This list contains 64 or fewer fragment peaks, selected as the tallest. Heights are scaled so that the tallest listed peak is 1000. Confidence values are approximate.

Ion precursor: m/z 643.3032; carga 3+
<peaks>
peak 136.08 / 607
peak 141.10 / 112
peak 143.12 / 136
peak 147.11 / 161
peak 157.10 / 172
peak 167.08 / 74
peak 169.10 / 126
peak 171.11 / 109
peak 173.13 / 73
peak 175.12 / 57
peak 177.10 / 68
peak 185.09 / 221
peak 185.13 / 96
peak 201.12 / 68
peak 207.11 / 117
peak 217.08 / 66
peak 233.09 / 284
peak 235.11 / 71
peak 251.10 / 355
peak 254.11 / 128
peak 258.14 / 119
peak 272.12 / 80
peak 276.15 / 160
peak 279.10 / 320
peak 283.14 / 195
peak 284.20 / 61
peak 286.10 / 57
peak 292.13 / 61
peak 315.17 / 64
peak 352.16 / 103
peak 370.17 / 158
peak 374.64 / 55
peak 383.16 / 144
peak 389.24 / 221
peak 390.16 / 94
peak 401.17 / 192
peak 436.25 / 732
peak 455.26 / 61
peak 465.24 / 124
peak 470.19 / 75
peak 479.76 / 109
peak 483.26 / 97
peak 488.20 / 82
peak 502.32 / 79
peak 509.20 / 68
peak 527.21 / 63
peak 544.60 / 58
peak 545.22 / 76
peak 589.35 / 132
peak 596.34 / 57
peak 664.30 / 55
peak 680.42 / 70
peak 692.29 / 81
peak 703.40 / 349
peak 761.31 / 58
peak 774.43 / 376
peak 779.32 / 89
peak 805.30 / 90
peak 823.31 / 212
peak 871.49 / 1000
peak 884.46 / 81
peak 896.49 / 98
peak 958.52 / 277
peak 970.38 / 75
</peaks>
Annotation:
* 147.11 = y1
* 276.15 = y2
* 389.24 = y3
* 502.32 = y4
* 589.35 = y5
* 703.40 = y6
* 774.43 = y7
* 871.49 = y8
* 436.25 = y8^2
* 958.52 = y9
* 479.76 = y9^2
* 279.10 = b2
* 823.31 = b8
* 970.38 = b9
* 258.14 = y2-18
* 805.30 = b8-18
* 251.10 = a2
* 141.10 = PA-28 internal
* 157.10 = PS-28 internal
* 167.08 = PS-18 internal
* 169.10 = PA internal
* 173.13 = SI-28 internal
* 185.09 = PS internal
* 201.12 = SI internal
* 207.11 = FS-28 internal
* 217.08 = SE internal
* 235.11 = FS internal
* 254.11 = PSS-18 internal
* 272.12 = PSS internal
* 283.14 = PAN internal
* 292.13 = SGF internal
* 315.17 = NSI internal
* 370.17 = SPAN internal
* 401.17 = PSSE internal
* 483.26 = PANSI internal
* 488.20 = PSSES internal
* 545.22 = PSSESG internal
* 596.34 = PANSIL internal
* 136.08 = Y immonium
Proposed peptide: YDPSSESGFSPANSILEK - 99%
Theoretical neutral mass: 1926.8847 Da | Share of listed intensity explained: 77% | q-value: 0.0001 | Protein: Beta-glucosidase A (bglA, P26208) | Protein's organism: Acetivibrio thermocellus

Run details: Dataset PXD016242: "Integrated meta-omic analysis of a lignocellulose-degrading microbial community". Sample details: organism: SEM1b microbial consortium (Ruminiclostridium thermocellum, Coprothermobacter proteolyticus, Methanothermobacter thermautotrophicus and others); material: cells from culture; medium: spruce cellulose medium; time: 18 h. The digestion used trypsin. Acquisition: HCD on Q Exactive.